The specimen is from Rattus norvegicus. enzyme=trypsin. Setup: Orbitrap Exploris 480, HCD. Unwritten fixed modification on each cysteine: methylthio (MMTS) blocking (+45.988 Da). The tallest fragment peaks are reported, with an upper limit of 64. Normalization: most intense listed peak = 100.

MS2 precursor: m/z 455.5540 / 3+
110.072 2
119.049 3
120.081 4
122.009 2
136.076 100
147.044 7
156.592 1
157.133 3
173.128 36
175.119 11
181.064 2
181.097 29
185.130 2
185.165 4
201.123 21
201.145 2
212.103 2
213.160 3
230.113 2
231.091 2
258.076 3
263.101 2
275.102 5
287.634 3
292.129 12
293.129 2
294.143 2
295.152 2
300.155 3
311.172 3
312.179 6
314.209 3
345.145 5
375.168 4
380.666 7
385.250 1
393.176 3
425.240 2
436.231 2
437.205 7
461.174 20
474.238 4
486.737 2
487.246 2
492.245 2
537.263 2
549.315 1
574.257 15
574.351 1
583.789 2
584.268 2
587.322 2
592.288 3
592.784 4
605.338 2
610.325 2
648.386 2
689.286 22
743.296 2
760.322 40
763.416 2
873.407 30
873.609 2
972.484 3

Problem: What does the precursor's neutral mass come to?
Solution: Mass (neutral) 1363.640 Da, computed as (m/z − 1.00728) × 3.

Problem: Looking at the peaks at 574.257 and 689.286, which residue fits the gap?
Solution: Gap: 115.029 | Match: aspartate (D) | Residue mass: 115.027

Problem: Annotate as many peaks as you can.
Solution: 175.119 is y1+, 312.179 is y2+, 156.592 is y2++, 461.174 is y3+, 231.091 is y3++, 574.257 is y4+, 287.634 is y4++, 689.286 is y5+, 345.145 is y5++, 760.322 is y6+, 380.666 is y6++, 873.407 is y7+, 437.205 is y7++, 972.484 is y8+, 486.737 is y8++, 537.263 is y9++, 292.129 is b2+, 393.176 is b3+, 492.245 is b4+, 605.338 is b5+, 295.152 is y2-NH3+, 743.296 is y6-NH3+, 592.288 is y10-H2O++, 592.784 is y10-NH3++, 275.102 is b2-NH3+, 375.168 is b3-H2O+, 474.238 is b4-H2O+, 587.322 is b5-H2O+, 157.133 is IA-CO internal, 173.128 is TV-CO internal, 185.130 is IA internal, 185.165 is VI-CO internal, 201.123 is TV internal, 212.103 is QT-H2O internal, 213.160 is VI internal, 230.113 is QT internal, 300.155 is IAD internal, 314.209 is TVI internal, 110.072 is Imm-H, 136.076 is Imm-Y

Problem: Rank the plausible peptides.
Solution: YQTVIADICHR
Certainty: almost certain

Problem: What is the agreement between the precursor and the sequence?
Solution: The theoretical m/z is 455.5532, which gives an error of +1.8 ppm.

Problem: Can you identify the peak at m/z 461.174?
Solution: Ion y3+ is the peak at m/z 461.174: the last 3 residues (CHR), charge 1+.

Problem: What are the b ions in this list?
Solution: b2, b3, b4 and b5.